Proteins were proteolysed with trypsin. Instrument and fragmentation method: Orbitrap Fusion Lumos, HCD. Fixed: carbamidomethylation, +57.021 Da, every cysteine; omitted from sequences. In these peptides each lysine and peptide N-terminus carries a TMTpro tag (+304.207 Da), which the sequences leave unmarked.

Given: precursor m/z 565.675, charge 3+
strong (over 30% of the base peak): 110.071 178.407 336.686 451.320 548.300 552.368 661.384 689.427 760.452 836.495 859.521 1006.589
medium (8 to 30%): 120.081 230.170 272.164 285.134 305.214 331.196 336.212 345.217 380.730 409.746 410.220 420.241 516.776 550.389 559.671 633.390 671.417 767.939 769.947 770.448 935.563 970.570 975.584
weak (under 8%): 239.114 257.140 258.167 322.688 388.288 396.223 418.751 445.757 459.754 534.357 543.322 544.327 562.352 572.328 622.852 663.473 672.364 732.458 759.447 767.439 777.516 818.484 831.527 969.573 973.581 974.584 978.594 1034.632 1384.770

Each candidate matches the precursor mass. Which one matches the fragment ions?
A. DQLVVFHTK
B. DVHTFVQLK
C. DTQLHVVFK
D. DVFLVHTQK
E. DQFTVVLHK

DQLVVFHTK, listed as A.

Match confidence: 99%
Ion assignments: [(110.071, "immonium H"), (120.081, "immonium F"), (239.114, "internal HT"), (257.140, "internal FH-28"), (285.134, "internal FH"), (305.214, "cleaved tag"), (336.212, "y3-18^2"), (345.217, "y3^2"), (409.746, "y4-18^2"), (418.751, "y4^2"), (420.241, "b1"), (451.320, "y1"), (534.357, "y2-18"), (548.300, "b2"), (552.368, "y2"), (559.671, "p-18^3"), (572.328, "b7^2"), (622.852, "b8^2"), (633.390, "a3"), (661.384, "b3"), (671.417, "y3-18"), (689.427, "y3"), (732.458, "a4"), (760.452, "b4"), (818.484, "y4-18"), (831.527, "a5"), (836.495, "y4"), (859.521, "b5"), (935.563, "y5"), (978.594, "a6"), (1006.589, "b6"), (1034.632, "y6")]